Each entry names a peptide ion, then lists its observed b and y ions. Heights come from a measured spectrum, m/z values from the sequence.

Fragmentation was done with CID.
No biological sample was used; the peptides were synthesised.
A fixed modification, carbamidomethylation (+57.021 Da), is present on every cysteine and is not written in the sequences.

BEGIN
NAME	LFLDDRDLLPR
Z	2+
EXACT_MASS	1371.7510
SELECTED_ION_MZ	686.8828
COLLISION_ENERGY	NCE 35
moz: 261.160, i: 4, ion: b2
moz: 272.172, i: 16, ion: y2
moz: 374.244, i: 2, ion: b3
moz: 385.256, i: 66, ion: y3
moz: 442.751, i: 74, ion: y7^2+
moz: 489.271, i: 1, ion: b4
moz: 498.340, i: 100, ion: y4
moz: 500.265, i: 10, ion: y8^2+
moz: 551.301, i: 7, ion: b9^2+
moz: 556.807, i: 10, ion: y9^2+
moz: 599.827, i: 3, ion: b10^2+
moz: 604.298, i: 2, ion: b5
moz: 613.367, i: 19, ion: y5
moz: 630.341, i: 8, ion: y10^2+
moz: 760.399, i: 4, ion: b6
moz: 769.468, i: 4, ion: y6
moz: 875.426, i: 90, ion: b7
moz: 884.495, i: 1, ion: y7
moz: 988.510, i: 7, ion: b8
moz: 999.522, i: 1, ion: y8
moz: 1101.594, i: 32, ion: b9
moz: 1112.606, i: 1, ion: y9
moz: 1198.647, i: 6, ion: b10
END

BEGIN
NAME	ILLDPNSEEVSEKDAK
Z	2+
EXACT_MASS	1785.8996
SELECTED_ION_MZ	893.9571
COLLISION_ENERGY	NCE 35
moz: 333.177, i: 3, ion: y3
moz: 340.259, i: 1, ion: b3
moz: 455.286, i: 13, ion: b4
moz: 461.272, i: 5, ion: y4
moz: 517.754, i: 3, ion: y9^2+
moz: 552.339, i: 2, ion: b5
moz: 561.270, i: 1, ion: y10^2+
moz: 590.314, i: 2, ion: y5
moz: 618.291, i: 2, ion: y11^2+
moz: 666.818, i: 100, ion: y12^2+
moz: 677.346, i: 13, ion: y6
moz: 724.331, i: 24, ion: y13^2+
moz: 753.414, i: 2, ion: b7
moz: 776.415, i: 7, ion: y7
moz: 780.873, i: 38, ion: y14^2+
moz: 785.386, i: 1, ion: b14^2+
moz: 820.904, i: 3, ion: b15^2+
moz: 837.415, i: 9, ion: y15^2+
moz: 882.457, i: 31, ion: b8
moz: 905.457, i: 5, ion: y8
moz: 1011.499, i: 22, ion: b9
moz: 1034.500, i: 5, ion: y9
moz: 1110.568, i: 7, ion: b10
moz: 1121.532, i: 6, ion: y10
moz: 1235.575, i: 3, ion: y11
moz: 1326.642, i: 4, ion: b12
moz: 1332.628, i: 68, ion: y12
moz: 1447.655, i: 10, ion: y13
moz: 1454.737, i: 2, ion: b13
moz: 1560.739, i: 6, ion: y14
moz: 1569.764, i: 16, ion: b14
moz: 1640.801, i: 6, ion: b15
END

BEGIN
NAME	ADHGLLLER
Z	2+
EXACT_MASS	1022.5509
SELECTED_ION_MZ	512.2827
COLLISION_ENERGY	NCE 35
moz: 175.119, i: 4, ion: y1
moz: 304.162, i: 3, ion: y2
moz: 324.130, i: 10, ion: b3
moz: 381.152, i: 4, ion: b4
moz: 417.246, i: 8, ion: y3
moz: 419.251, i: 100, ion: y7^2+
moz: 476.764, i: 9, ion: y8^2+
moz: 494.236, i: 29, ion: b5
moz: 530.330, i: 15, ion: y4
moz: 607.320, i: 6, ion: b6
moz: 643.414, i: 10, ion: y5
moz: 700.435, i: 43, ion: y6
moz: 720.404, i: 4, ion: b7
moz: 837.494, i: 2, ion: y7
moz: 849.446, i: 5, ion: b8
END

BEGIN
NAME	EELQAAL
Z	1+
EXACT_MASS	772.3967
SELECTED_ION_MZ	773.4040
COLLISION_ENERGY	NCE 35
moz: 259.092, i: 2, ion: b2
moz: 372.177, i: 4, ion: b3
moz: 402.235, i: 4, ion: y4
moz: 500.235, i: 8, ion: b4
moz: 515.319, i: 7, ion: y5
moz: 571.272, i: 29, ion: b5
moz: 642.309, i: 100, ion: b6
moz: 644.361, i: 1, ion: y6
END